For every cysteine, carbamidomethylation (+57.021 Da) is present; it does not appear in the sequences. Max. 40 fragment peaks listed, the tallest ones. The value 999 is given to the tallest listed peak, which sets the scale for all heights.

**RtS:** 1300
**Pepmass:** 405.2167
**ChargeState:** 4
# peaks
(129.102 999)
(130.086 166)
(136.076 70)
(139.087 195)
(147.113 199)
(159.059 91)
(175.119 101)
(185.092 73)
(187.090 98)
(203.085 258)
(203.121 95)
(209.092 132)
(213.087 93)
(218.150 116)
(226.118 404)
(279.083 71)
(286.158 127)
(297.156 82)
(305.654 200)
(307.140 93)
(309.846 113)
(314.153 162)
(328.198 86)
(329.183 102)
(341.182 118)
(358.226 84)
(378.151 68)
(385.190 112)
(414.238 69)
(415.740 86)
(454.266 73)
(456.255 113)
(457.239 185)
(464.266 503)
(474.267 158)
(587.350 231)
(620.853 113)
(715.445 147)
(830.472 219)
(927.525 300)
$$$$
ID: M[Oxidation]MVANKPDKIQQAK (confidence 0.50); or MM[Oxidation]VANKPDKIQQAK (confidence 0.50)
The peaks do not settle the modification site.
Organism: Homo sapiens
Precursor neutral mass: 1616.838 Da
Peak identities (first sequence): y1-H2O = 129.10 | y1-NH3 = 130.09 | y1 = 147.11 | PD-CO internal = 185.09 | PD internal = 213.09 | y2 = 218.15 | b2 = 279.08 | y8³⁺ = 309.85 | b3-CH4SO = 314.15 | y3-H2O = 328.20 | y3-NH3 = 329.18 | KPD internal = 341.18 | y6²⁺ = 358.23 | b3 = 378.15 | b4-CH4SO = 385.19 | y11³⁺ = 414.24 | y7²⁺ = 415.74 | PDKI internal = 454.27 | y4-H2O = 456.26 | y4-NH3 = 457.24 | y8²⁺ = 464.27 | y4 = 474.27 | y5 = 587.35 | y11²⁺ = 620.85 | y6 = 715.45 | y7 = 830.47 | y8 = 927.53

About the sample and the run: Taxon: Homo sapiens. The sample: clinical group: histologically normal; time: fetal; material: liver; extract: basic reversed-phase peptide fractionation; method: basic reversed-phase fractionation, LTQ Orbitrap Elite; fraction: 25. The proteins had been digested by trypsin. Fragmentation: HCD.